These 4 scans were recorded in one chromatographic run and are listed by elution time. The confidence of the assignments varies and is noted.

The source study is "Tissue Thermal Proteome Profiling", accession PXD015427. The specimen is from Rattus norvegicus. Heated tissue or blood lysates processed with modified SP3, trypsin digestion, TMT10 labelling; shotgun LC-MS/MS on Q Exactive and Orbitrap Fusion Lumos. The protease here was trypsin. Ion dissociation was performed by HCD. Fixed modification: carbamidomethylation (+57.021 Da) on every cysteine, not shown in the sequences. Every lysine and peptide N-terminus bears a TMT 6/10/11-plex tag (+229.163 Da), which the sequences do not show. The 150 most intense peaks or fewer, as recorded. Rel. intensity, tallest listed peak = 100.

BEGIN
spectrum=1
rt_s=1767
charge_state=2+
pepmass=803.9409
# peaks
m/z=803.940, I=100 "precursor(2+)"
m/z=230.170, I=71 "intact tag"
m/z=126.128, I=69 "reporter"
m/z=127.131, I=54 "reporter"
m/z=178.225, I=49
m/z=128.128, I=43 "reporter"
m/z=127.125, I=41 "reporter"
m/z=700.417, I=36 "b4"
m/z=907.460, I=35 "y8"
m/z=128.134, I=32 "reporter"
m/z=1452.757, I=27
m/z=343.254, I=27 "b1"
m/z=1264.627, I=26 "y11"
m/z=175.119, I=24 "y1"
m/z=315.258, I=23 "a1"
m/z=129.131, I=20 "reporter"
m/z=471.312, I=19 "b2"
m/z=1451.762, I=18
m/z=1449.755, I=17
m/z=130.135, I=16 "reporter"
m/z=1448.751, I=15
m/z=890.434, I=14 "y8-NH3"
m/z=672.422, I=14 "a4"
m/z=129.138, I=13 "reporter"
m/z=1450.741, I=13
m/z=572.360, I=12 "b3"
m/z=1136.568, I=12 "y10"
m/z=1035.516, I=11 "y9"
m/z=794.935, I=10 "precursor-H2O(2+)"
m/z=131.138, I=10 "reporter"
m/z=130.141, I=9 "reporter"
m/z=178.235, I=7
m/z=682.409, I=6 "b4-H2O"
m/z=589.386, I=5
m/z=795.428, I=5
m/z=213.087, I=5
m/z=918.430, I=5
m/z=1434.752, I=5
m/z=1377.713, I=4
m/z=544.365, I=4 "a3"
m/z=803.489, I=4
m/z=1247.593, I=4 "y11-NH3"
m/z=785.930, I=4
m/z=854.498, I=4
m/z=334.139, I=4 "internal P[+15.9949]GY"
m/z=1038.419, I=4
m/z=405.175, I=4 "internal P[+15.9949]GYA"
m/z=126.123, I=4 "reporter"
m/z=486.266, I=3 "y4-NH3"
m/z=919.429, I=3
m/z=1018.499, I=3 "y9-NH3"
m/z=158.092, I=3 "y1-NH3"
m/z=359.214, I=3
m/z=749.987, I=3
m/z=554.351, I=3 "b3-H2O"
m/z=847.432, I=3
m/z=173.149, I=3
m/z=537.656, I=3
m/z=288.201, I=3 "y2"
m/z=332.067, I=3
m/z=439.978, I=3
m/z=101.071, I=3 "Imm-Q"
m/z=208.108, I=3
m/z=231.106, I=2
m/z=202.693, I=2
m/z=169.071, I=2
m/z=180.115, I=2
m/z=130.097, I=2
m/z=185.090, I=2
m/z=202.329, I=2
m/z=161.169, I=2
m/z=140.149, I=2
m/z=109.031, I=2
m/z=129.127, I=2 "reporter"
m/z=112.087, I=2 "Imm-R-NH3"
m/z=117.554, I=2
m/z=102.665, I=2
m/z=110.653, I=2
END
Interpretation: IQTQP[+15.9949]GYANTLR
P(correct): 0.50
Close rivals: none

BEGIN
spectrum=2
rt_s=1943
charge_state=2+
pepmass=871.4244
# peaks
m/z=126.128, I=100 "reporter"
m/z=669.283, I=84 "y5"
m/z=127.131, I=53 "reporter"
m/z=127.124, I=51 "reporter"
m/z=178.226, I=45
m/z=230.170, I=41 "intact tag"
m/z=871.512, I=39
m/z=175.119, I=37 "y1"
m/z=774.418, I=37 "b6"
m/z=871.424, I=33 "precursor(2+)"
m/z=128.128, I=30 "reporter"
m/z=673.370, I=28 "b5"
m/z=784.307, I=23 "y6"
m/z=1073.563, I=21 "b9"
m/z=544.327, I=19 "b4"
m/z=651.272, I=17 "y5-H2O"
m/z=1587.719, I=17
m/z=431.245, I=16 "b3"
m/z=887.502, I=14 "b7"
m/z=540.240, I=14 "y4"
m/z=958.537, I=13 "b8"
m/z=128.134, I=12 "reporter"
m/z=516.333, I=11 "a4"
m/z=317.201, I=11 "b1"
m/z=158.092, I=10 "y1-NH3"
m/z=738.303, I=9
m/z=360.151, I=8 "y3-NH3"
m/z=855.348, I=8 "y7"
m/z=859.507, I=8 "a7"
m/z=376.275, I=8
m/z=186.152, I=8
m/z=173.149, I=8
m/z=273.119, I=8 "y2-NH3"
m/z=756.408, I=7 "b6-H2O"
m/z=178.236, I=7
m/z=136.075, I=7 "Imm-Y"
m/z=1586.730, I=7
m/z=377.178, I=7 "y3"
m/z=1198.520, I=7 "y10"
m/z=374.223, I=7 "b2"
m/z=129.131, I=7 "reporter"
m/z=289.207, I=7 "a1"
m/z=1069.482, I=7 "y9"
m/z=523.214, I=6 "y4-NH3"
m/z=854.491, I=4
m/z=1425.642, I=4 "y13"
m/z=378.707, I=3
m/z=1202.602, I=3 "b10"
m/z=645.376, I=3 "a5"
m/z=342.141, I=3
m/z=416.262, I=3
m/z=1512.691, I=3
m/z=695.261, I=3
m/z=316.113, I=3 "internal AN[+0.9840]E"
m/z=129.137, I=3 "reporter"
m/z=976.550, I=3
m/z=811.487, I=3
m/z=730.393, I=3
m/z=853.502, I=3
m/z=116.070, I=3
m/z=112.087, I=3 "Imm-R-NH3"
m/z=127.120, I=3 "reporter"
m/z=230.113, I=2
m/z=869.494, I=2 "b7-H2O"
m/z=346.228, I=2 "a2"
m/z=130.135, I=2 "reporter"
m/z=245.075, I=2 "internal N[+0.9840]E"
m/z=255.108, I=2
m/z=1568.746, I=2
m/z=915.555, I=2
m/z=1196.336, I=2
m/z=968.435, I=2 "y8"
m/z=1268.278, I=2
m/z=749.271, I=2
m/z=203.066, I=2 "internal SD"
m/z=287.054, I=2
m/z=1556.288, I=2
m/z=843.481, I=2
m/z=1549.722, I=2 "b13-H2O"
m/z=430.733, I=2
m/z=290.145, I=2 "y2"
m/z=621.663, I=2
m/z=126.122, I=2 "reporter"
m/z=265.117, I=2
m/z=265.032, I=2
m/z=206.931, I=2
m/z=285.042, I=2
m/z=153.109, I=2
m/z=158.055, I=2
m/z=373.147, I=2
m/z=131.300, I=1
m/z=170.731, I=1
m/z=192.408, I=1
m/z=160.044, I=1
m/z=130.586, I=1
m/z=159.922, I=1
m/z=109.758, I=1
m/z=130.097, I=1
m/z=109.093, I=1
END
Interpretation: SGGIETIAN[+0.9840]EYSDR
P(correct): 0.99
Close rivals: none

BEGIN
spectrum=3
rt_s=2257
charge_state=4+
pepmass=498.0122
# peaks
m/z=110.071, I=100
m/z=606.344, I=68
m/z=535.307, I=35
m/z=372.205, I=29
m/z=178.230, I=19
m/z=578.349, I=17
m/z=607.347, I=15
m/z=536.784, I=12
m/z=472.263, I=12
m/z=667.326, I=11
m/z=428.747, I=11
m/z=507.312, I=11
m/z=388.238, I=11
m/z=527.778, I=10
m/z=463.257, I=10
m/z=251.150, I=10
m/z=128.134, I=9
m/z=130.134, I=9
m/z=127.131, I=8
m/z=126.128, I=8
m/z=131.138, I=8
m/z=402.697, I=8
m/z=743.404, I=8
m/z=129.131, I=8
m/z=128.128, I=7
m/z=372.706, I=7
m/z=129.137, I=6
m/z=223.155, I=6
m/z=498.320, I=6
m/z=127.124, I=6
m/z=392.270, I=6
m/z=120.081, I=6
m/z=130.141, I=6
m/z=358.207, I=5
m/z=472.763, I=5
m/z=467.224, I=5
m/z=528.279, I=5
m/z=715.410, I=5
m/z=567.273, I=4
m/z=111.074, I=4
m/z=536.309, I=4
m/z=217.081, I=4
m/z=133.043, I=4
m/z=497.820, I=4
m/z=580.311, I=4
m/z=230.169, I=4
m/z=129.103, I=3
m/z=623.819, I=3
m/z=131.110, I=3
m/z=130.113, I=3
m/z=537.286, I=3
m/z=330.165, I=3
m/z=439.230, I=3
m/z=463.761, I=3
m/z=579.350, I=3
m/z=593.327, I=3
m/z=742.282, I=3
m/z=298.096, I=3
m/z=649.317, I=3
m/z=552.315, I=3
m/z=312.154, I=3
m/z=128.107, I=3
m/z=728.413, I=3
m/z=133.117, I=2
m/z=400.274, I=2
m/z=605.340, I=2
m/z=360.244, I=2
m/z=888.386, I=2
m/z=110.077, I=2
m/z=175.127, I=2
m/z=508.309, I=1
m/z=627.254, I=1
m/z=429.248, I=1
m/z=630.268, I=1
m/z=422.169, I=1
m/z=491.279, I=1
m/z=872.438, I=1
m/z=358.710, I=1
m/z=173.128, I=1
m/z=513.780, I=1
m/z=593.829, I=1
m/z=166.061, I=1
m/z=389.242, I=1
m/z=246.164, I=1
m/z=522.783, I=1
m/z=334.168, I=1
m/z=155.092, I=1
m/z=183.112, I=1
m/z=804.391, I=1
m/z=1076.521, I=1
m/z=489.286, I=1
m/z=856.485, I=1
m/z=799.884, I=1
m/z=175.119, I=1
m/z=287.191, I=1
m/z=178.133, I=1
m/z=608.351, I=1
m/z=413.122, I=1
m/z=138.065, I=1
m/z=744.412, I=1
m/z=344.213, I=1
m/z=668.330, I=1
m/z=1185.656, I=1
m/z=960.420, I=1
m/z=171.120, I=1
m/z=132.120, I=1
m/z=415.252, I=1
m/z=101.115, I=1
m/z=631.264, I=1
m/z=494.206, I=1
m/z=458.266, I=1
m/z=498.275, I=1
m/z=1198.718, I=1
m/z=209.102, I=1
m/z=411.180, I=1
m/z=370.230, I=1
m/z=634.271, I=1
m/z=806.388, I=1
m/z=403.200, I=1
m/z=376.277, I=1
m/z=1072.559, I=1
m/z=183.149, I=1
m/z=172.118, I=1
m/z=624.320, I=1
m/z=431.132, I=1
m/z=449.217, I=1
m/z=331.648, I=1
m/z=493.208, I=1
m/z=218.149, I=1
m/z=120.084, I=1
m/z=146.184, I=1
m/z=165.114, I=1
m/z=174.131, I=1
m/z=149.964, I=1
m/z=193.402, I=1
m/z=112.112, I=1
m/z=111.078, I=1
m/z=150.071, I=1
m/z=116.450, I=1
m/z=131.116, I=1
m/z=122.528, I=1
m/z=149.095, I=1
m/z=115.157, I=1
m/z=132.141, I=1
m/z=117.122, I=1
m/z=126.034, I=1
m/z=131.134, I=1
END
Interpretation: no confident match

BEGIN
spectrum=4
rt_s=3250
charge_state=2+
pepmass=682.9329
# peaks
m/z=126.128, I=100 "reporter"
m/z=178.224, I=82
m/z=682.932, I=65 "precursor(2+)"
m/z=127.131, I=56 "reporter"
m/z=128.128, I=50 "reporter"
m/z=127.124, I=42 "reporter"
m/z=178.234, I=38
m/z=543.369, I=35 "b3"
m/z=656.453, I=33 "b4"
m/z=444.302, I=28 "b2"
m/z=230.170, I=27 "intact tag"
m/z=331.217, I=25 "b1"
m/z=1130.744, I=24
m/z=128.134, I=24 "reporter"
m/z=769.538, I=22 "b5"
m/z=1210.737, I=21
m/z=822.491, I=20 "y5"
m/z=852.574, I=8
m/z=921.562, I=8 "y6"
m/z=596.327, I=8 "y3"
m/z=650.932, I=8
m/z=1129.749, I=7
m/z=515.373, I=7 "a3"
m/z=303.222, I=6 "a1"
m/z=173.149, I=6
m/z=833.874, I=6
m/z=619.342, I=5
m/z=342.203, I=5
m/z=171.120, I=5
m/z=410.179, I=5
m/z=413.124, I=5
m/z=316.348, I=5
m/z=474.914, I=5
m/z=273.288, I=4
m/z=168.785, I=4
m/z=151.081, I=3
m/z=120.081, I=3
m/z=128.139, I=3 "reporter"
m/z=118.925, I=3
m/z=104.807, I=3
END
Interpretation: TLVLLM[+31.9898]GK
P(correct): 0.90
Close rivals: none